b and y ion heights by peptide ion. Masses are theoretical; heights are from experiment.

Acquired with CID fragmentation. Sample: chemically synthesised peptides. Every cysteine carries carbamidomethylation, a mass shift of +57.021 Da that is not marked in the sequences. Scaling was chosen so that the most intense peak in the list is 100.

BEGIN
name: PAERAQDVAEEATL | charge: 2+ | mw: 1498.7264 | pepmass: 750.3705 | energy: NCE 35
{634.299, 100} b12++;
{684.823, 99} b13++;
{598.781, 61} b11++;
{867.432, 41} b8+;
{732.377, 29} y7+;
{938.469, 29} b9+;
{1067.512, 28} b10+;
{768.363, 20} b7+;
{1267.591, 18} b12+;
{534.259, 16} b10++;
{653.337, 15} b6+;
{1196.554, 15} b11+;
{633.309, 9} y6+;
{525.278, 6} b5+;
{562.272, 6} y5+;
{454.241, 5} b4+;
{233.150, 4} y2+;
{433.229, 4} y4+;
{666.326, 4} y12++;
{469.738, 3} b9++;
{298.140, 2} b3+;
{384.685, 2} b7++;
{434.220, 2} b8++;
{847.404, 2} y8+;
{304.187, 1} y3+;
{701.844, 1} y13++
END

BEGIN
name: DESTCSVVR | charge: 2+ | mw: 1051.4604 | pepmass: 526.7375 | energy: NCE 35
{808.398, 100} y7+;
{245.077, 44} b2+;
{620.318, 27} y5+;
{721.366, 24} y6+;
{460.288, 18} y4+;
{274.187, 16} y2+;
{878.356, 15} b8+;
{404.703, 13} y7++;
{175.119, 11} y1+;
{332.109, 8} b3+;
{373.256, 6} y3+;
{779.288, 6} b7+;
{433.157, 5} b4+;
{593.187, 5} b5+;
{469.224, 3} y8++;
{680.219, 3} b6+;
{310.663, 2} y5++
END

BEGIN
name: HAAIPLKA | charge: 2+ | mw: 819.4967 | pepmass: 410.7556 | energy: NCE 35
{603.361, 100} b6+;
{366.232, 73} b7++;
{393.224, 51} b4+;
{612.408, 26} y6+;
{209.103, 23} b2+;
{218.150, 16} y2+;
{428.287, 15} y4+;
{683.445, 11} y7+;
{490.277, 7} b5+;
{280.140, 6} b3+;
{541.371, 5} y5+;
{245.642, 3} b5++;
{331.234, 3} y3+;
{731.456, 1} b7+
END

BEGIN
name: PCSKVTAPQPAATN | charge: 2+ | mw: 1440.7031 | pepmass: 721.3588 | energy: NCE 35
{969.482, 100} b9+;
{698.347, 88} y7+;
{473.235, 84} y5+;
{744.371, 84} b7+;
{655.332, 43} b13++;
{673.334, 41} b6+;
{769.384, 40} y8+;
{604.808, 26} b12++;
{569.290, 16} b11++;
{572.286, 16} b5+;
{1137.572, 14} b11+;
{1208.609, 14} b12+;
{870.432, 13} y9+;
{1184.627, 9} y12+;
{258.091, 5} b2+;
{1066.535, 5} b10+;
{549.301, 4} y11++;
{234.108, 3} y2+;
{345.123, 3} b3+;
{601.294, 3} y6+;
{841.424, 3} b8+;
{305.146, 2} y3+;
{533.771, 2} b10++;
{592.817, 2} y12++;
{1097.595, 2} y11+
END

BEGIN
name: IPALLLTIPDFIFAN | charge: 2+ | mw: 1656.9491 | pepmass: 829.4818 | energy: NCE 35
{835.565, 100} b8+;
{1307.797, 58} b12+;
{722.481, 38} b7+;
{621.433, 27} b6+;
{508.349, 23} b5+;
{1194.713, 19} b11+;
{936.483, 10} y8+;
{351.166, 8} y3+;
{395.265, 6} b4+;
{1037.530, 6} y9+;
{464.250, 4} y4+;
{611.319, 4} y5+;
{1047.645, 4} b10+;
{1150.614, 4} y10+;
{1454.866, 4} b13+;
{282.181, 2} b3+
END

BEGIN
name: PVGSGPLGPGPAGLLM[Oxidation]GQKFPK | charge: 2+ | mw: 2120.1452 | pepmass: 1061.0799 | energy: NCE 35
{1456.798, 100} y14+;
{963.019, 83} y20++;
{1513.820, 83} y15+;
{939.501, 59} b20++;
{890.993, 45} y18++;
{647.388, 42} y5+;
{987.526, 39} b12+;
{1012.554, 39} y21++;
{862.482, 38} y17++;
{1270.715, 32} b15+;
{1302.724, 32} y12+;
{1044.547, 27} b13+;
{964.528, 24} y8+;
{1134.634, 23} y10+;
{704.409, 21} y6+;
{934.509, 20} y19++;
{608.340, 18} b7+;
{665.362, 18} b8+;
{851.444, 17} y7+;
{1730.926, 17} b19+;
{916.489, 15} b11+;
{391.234, 14} y3+;
{519.329, 14} y4+;
{757.413, 14} y15++;
{1157.631, 14} b14+;
{728.903, 12} y14++;
{819.436, 12} b10+;
{1359.745, 12} y13+;
{1417.751, 11} b16+;
{762.414, 9} b9+;
{1077.613, 9} y9+;
{1602.831, 9} b18+;
{1877.994, 9} b20+;
{1723.956, 8} y17+;
{398.203, 5} b5+;
{680.376, 5} y13++;
{813.955, 5} y16++;
{865.967, 5} b19++;
{1205.671, 5} y11+;
{1780.978, 5} y18+;
{495.256, 3} b6+;
{603.339, 3} y11++;
{651.866, 3} y12++;
{1474.772, 3} b17+;
{1626.904, 3} y16+;
{1925.031, 3} y20+;
{1975.047, 3} b21+
END

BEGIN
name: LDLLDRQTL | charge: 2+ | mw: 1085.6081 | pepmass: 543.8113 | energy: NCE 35
{478.264, 100} b8++;
{632.336, 61} y5+;
{745.420, 38} y6+;
{858.504, 36} y7+;
{342.202, 35} b3+;
{429.756, 27} y7++;
{455.286, 27} b4+;
{854.473, 26} b7+;
{229.118, 18} b2+;
{955.521, 16} b8+;
{427.740, 13} b7++;
{233.150, 12} y2+;
{373.214, 12} y6++;
{517.309, 12} y4+;
{487.269, 8} y8++;
{726.414, 8} b6+;
{973.531, 8} y8+;
{570.313, 5} b5+;
{361.208, 3} y3+
END